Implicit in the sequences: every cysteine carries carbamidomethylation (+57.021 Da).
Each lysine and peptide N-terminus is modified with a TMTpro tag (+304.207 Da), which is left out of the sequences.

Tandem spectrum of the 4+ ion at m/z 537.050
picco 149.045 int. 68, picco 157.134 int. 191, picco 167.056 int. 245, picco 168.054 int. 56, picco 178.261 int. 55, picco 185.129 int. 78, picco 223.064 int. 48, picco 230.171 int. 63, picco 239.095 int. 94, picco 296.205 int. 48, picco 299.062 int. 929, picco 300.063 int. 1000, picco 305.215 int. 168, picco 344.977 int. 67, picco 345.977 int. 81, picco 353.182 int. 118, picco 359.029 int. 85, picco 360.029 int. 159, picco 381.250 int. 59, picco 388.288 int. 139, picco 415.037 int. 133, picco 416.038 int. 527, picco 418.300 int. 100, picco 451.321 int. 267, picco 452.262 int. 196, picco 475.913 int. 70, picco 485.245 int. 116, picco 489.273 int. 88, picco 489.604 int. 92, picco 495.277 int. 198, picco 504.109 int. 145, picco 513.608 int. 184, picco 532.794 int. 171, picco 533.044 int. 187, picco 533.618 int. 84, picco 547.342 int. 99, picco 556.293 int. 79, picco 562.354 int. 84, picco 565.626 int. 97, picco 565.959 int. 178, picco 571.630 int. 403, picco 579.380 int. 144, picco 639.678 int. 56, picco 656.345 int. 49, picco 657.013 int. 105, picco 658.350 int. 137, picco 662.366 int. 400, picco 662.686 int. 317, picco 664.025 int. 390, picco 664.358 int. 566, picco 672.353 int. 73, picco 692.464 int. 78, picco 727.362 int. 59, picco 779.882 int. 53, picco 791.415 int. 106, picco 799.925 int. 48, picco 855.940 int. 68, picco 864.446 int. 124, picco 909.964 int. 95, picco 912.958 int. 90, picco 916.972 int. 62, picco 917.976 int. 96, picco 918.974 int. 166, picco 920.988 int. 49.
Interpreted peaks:
305.215,cleaved tag
418.300,b1
451.321,y1
532.794,parent-NH3 4+
533.044,parent-NH3 4+ iso1
547.342,b2
562.354,y2-NH3
579.380,y2
662.366,b3
692.464,y3
791.415,y11-NH3 2+
799.925,y11 2+
855.940,y12-NH3 2+
864.446,y12 2+
Best match: IEDEQALALQLQK with a calcium ion in place of two protons (+37.947 Da) (unlocalised), 90%

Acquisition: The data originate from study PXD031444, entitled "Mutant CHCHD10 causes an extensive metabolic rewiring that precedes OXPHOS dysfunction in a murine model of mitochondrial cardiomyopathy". This sample is of Mus musculus origin. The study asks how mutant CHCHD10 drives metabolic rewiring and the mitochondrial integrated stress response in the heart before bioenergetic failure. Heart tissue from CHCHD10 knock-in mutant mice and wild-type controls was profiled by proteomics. Sample conditions: material: heart. Digestion protease: trypsin. MS instrument: Orbitrap Fusion Lumos | fragmentation: HCD.